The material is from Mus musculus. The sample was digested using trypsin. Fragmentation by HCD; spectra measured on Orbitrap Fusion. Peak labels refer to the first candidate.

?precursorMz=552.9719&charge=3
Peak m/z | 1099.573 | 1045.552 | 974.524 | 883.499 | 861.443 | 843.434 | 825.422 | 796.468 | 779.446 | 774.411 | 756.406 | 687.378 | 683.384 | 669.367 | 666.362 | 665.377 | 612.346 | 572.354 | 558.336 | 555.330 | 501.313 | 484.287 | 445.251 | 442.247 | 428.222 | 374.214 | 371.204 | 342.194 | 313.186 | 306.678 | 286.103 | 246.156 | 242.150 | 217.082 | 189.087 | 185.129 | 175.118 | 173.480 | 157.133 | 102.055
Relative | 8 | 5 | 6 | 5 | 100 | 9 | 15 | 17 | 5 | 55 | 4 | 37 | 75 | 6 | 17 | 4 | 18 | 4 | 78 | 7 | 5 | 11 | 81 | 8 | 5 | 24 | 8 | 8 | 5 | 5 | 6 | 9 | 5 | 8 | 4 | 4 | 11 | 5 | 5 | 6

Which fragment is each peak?
175.118,y1 +R
246.156,y2 +A
374.214,y3 +Q
445.251,y4 +A
558.336,y5 +L
687.378,y6 +E
774.411,y7 +S
861.443,y8 +S
974.524,y9 +L
371.204,b2 +K(+114.04)Q
484.287,b3 +L
612.346,b4 +Q
306.678,b4²⁺
683.384,b5 +A
342.194,b5²⁺
796.468,b6 +L
883.499,b7 +S
1099.573,b9 +SE
428.222,y4-NH3
669.367,y6-H2O
756.406,y7-H2O
843.434,y8-H2O
665.377,b5-H2O
666.362,b5-NH3
779.446,b6-NH3
157.133,int AL-CO
185.129,int AL
189.087,int SE-CO
217.082,int SE
242.150,int QL
313.186,int LQA
102.055,imm. E

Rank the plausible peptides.
K(+114.04)QLQALSSELAQAR
Match confidence: firm